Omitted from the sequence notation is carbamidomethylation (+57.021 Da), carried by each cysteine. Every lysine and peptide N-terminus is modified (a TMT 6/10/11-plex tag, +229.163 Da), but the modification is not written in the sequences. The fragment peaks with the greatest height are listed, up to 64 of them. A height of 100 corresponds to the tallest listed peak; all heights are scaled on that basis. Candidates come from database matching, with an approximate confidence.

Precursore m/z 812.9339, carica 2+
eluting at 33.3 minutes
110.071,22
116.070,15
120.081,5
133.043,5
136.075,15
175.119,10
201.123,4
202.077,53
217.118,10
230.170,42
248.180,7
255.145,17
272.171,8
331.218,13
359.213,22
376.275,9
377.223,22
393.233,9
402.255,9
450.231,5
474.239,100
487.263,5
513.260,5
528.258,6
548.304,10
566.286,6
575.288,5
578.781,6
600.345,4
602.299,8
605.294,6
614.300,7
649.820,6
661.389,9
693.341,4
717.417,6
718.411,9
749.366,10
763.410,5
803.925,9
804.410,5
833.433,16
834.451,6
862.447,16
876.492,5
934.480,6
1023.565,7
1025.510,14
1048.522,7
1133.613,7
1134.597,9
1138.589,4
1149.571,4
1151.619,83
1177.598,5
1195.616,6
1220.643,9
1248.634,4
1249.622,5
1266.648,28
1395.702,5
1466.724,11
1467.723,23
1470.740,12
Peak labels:
y1: 175.119
y2: 272.171
y5: 487.263
y6: 600.345
y7: 763.410
y8: 876.492
y9: 1023.565
y10: 1151.619
b1: 359.213
b2: 474.239
b3: 602.299
b4: 749.366
b5: 862.447
b6: 1025.510
b7: 1138.589
b8: 1195.616
b9: 1266.648
y2-17: 255.145
y10-18: 1133.613
y10-17: 1134.597
b8-18: 1177.598
b9-18: 1248.634
b9-17: 1249.622
a1: 331.218
a5: 834.451
parent-18^2: 803.925
parent-17^2: 804.410
immonium F: 120.081
immonium Y: 136.075
cleaved tag: 230.170
Suggested sequence: EN(+0.98)QFLYLGASPR, 99%
Modified residues: deamidation on N2
Molecular formula: C71[13C]4H114N17[15N]O22
Mass error: +4.5 ppm
Precursor neutral mass: 1623.853 Da

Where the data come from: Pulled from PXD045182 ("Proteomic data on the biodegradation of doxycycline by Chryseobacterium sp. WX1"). The origin of the sample is Chryseobacterium sp. P567. Sample details: strain: WX1; material: cells; time: 24 h; medium: doxycycline degradation medium. Cleaved with trypsin. The instrument was Orbitrap Exploris 480, and the fragmentation method was HCD.